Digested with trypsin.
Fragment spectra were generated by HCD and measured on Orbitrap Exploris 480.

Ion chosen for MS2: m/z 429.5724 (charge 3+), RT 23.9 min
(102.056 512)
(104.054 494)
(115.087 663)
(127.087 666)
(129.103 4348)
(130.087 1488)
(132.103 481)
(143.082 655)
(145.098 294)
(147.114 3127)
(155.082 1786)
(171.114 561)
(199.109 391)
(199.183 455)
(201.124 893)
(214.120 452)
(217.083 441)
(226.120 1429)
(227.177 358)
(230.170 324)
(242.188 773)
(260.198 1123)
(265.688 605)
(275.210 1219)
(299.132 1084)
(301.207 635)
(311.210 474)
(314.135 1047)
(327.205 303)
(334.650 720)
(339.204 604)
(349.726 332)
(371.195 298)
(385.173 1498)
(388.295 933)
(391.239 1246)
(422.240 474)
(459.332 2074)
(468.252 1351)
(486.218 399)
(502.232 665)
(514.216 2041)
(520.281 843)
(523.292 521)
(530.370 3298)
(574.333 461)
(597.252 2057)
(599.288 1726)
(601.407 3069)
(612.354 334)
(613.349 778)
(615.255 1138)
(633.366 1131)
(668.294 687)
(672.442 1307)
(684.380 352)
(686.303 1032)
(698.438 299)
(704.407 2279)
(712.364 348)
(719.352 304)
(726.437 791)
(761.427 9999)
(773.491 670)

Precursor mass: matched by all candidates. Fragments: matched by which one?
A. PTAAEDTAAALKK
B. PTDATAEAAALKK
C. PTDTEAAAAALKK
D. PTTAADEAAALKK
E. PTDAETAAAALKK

PTDAETAAAALKK, candidate E.

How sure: 99%
Fragment matches:
  129.103 y1-H2O
  530.370 y5
  147.114 y1
  601.407 y6
  459.332 y4
  597.252 b6-H2O
  514.216 b5
  385.173 b4
  130.087 y1-NH3
  672.442 y7
  275.210 y2
  314.135 b3
  686.303 b7
  388.295 y3
  668.294 b7-H2O
  773.491 y8
  301.207 y6²⁺
  265.688 y5²⁺
  171.114 a2
  102.056 imm E
  214.120 int. AAA
  486.218 a5
  199.109 b2
  230.170 y4²⁺
  327.205 int. AAAL